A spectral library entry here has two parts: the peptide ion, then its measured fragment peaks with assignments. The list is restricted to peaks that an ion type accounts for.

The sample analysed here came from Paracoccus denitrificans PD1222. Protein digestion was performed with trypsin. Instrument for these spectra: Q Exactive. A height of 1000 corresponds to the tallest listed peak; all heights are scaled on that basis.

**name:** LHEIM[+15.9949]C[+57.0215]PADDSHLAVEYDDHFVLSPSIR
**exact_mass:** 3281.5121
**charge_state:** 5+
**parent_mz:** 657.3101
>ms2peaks
Mz=225.098; i=110; label=int SH
Mz=251.151; i=402; label=b2
Mz=253.093; i=101; label=int DH
Mz=284.125; i=108; label=int PAD
Mz=320.660; i=465; label=b5^2
Mz=380.193; i=585; label=b3
Mz=399.152; i=114; label=int PADD
Mz=400.675; i=152; label=b6^2
Mz=455.153; i=102; label=int DDSH
Mz=465.284; i=89; label=a4
Mz=472.290; i=407; label=y4
Mz=493.278; i=898; label=b4
Mz=527.232; i=97; label=int HEIM[+15.9949]
Mz=528.304; i=194; label=y9^2
Mz=559.321; i=547; label=y5
Mz=585.820; i=143; label=y10^2
Mz=623.238; i=170; label=int PADDSH
Mz=640.313; i=1000; label=b5
Mz=672.404; i=756; label=y6
Mz=724.862; i=129; label=y12^2
Mz=771.474; i=829; label=y7
Mz=772.366; i=280; label=y20^3
Mz=789.384; i=175; label=y13^2
Mz=796.052; i=223; label=y21^3
Mz=800.342; i=447; label=b6
Mz=828.401; i=964; label=y22^3
Mz=838.918; i=221; label=y14^2
Mz=874.438; i=423; label=y15^2
Mz=881.740; i=95; label=y23^3
Mz=918.541; i=615; label=y8
Mz=930.979; i=184; label=y16^2
END
Confidence in the match: 99%

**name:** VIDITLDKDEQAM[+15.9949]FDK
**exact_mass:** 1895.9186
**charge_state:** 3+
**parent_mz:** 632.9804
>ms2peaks
Mz=147.113; i=165; label=y1
Mz=185.165; i=1000; label=a2
Mz=213.160; i=295; label=b2
Mz=244.130; i=73; label=y2-H2O
Mz=262.139; i=113; label=y2
Mz=312.157; i=126; label=int DIT-H2O
Mz=328.188; i=246; label=b3
Mz=330.166; i=247; label=int DIT
Mz=409.210; i=72; label=y3
Mz=492.246; i=35; label=y4-CH4SO
Mz=556.249; i=73; label=y4
Mz=564.261; i=55; label=y9^2
Mz=627.286; i=76; label=y5
Mz=678.315; i=63; label=y11^2
Mz=728.834; i=153; label=y12^2
Mz=753.378; i=31; label=y13-CH4SO^2
Mz=785.377; i=74; label=y13^2
Mz=810.889; i=180; label=y14-CH4SO^2
Mz=842.892; i=211; label=y14^2
Mz=884.389; i=31; label=y7
Mz=935.415; i=67; label=y8-CH4SO
Mz=999.414; i=110; label=y8
Mz=1178.530; i=65; label=y10-CH4SO
Mz=1242.533; i=89; label=y10
Mz=1355.632; i=32; label=y11
END
Confidence in the match: 99%

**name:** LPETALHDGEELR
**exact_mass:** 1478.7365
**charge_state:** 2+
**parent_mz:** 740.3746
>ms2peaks
Mz=175.120; i=427; label=y1
Mz=183.150; i=340; label=a2
Mz=211.144; i=307; label=b2
Mz=227.103; i=374; label=int PE
Mz=288.205; i=574; label=y2
Mz=310.141; i=106; label=int PET-H2O
Mz=328.149; i=201; label=int PET
Mz=340.187; i=130; label=b3
Mz=399.190; i=190; label=int PETA
Mz=417.243; i=119; label=y3
Mz=484.275; i=121; label=a5
Mz=512.272; i=149; label=b5
Mz=570.785; i=157; label=y10^2
Mz=603.308; i=524; label=y5
Mz=674.824; i=136; label=y12-H2O^2
Mz=683.834; i=737; label=y12^2
Mz=718.338; i=202; label=y6
Mz=855.391; i=1000; label=y7
Mz=968.475; i=576; label=y8
Mz=1039.510; i=344; label=y9
Mz=1140.562; i=400; label=y10
Mz=1192.548; i=139; label=b11
END
Confidence in the match: 99%